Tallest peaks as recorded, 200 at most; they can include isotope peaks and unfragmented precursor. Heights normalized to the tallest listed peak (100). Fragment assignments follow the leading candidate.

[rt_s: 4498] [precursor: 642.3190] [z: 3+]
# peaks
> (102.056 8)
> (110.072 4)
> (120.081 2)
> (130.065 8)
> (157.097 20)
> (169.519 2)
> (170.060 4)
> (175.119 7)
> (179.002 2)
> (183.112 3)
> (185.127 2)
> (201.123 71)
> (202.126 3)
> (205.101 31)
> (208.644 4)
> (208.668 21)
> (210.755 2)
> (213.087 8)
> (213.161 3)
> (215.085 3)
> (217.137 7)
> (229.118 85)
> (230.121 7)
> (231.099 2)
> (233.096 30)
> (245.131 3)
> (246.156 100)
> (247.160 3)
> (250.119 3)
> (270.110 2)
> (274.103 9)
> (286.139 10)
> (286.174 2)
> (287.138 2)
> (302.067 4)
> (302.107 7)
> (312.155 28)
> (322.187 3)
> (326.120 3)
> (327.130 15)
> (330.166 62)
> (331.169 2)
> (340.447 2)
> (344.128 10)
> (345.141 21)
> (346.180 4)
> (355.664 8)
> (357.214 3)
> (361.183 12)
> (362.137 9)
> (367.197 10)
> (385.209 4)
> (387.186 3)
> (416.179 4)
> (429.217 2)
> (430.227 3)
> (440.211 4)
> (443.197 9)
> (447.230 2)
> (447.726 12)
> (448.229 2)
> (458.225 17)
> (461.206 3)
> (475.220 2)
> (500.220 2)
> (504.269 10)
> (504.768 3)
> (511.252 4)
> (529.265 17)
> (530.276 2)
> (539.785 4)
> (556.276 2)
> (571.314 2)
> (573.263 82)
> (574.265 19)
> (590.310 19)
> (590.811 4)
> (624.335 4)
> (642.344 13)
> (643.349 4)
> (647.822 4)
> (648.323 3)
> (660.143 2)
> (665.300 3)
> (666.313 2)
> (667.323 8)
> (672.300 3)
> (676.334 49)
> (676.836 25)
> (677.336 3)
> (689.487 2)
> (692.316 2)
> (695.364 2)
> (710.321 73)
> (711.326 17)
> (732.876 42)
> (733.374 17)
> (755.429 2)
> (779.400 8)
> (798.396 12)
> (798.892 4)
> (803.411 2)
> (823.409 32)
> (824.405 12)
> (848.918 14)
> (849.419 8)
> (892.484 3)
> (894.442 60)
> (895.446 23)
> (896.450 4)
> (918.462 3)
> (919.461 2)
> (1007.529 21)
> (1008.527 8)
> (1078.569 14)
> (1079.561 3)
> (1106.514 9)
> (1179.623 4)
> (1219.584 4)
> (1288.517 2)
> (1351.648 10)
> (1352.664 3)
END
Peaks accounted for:
246.156 y2+
229.118 b2+
573.263 y5+
710.321 y6+
201.123 a2+
330.166 b3+
894.442 y8+
676.334 y13++
732.876 y14++
823.409 y7+
205.101 internal TM-CO
233.096 internal TM
312.155 b3-H2O+
676.836 y13++ isotope
895.446 y8+ isotope
1007.529 y9+
345.141 internal GDTA
590.310 y11++
574.265 y5+ isotope
711.326 y6+ isotope
733.374 y14++ isotope
848.918 y16++
1078.569 y10+
361.183 y3+
798.396 y15++
447.726 y8++
824.405 y7+ isotope
344.128 internal ETM-H2O
286.139 internal LGD
1351.648 y13+
504.269 y9++
443.197 b4-H2O+
362.137 internal ETM
274.103 internal GDT
849.419 y16++ isotope
355.664 y6++
213.087 internal PD
102.056 E immonium
667.323 y13-H2O++
1008.527 y9+ isotope
230.121 b2+ isotope
217.137 internal ML-CO
175.119 y1+
346.180 internal TML
539.785 y10++
110.072 H immonium
798.892 y15++ isotope
647.822 y12++
896.450 y8+ 2nd isotope
590.811 y11++ isotope
461.206 b4+
247.160 y2+ isotope
677.336 y13++ 2nd isotope
648.323 y12++ isotope
387.186 internal LGDT
202.126 a2+ isotope
357.214 internal TAIA
504.768 y9++ isotope
322.187 internal AIH
245.131 internal ML
215.085 internal TM-H2O
448.229 y8++ isotope
692.316 y6-H2O+
331.169 b3+ isotope
556.276 b5-H2O+
231.099 internal ET
286.174 internal TAI
475.220 internal ETML
185.127 internal AI
287.138 y5++
Proposed peptide: VETMLGDTAIAIHPDDAR (99%)
Modifications: none; Calculated mass: 1923.9360 Da; Error: -0.4 ppm; Explained intensity: 82%; Backbone bonds with an ion: 15 of 17; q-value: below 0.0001

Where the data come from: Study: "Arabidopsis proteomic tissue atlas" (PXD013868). The sample comes from Arabidopsis thaliana. Sample conditions: strain: Columbia-0; genotype: wild type. Enzyme used for proteolysis: trypsin. Setup: Q Exactive HF, HCD.